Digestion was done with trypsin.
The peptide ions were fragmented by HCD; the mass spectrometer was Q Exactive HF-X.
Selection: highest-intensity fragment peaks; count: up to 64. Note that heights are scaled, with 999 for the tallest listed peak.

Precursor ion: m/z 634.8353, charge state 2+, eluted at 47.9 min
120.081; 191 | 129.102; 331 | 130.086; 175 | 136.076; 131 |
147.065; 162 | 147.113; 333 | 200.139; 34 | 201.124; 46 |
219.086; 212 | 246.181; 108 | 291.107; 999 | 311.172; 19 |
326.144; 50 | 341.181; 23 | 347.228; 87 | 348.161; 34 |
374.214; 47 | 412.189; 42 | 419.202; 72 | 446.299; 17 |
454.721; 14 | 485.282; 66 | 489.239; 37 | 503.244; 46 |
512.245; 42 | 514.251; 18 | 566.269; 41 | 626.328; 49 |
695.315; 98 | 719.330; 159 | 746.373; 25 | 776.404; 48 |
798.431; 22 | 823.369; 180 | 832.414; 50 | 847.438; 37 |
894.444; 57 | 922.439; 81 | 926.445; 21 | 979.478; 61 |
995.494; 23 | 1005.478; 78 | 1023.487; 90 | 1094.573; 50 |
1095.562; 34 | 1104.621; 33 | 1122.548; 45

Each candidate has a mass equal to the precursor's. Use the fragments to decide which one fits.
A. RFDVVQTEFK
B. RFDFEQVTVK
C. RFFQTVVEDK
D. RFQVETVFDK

The answer is RFDFEQVTVK, option B.

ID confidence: 99%
Identified fragments: [(120.08, "immonium F"), (129.10, "y1-H2O"), (130.09, "y1-NH3"), (147.11, "y1"), (201.12, "int. VT"), (246.18, "y2"), (347.23, "y3"), (348.16, "b5(2+)"), (412.19, "b6(2+)"), (419.20, "b3"), (446.30, "y4"), (503.24, "b8-H2O(2+)"), (512.25, "b8(2+)"), (566.27, "b4"), (626.33, "prec-NH3(2+)"), (695.32, "b5"), (823.37, "b6"), (894.44, "a7"), (922.44, "b7"), (995.49, "a8"), (1005.48, "b8-H2O"), (1023.49, "b8"), (1122.55, "b9")]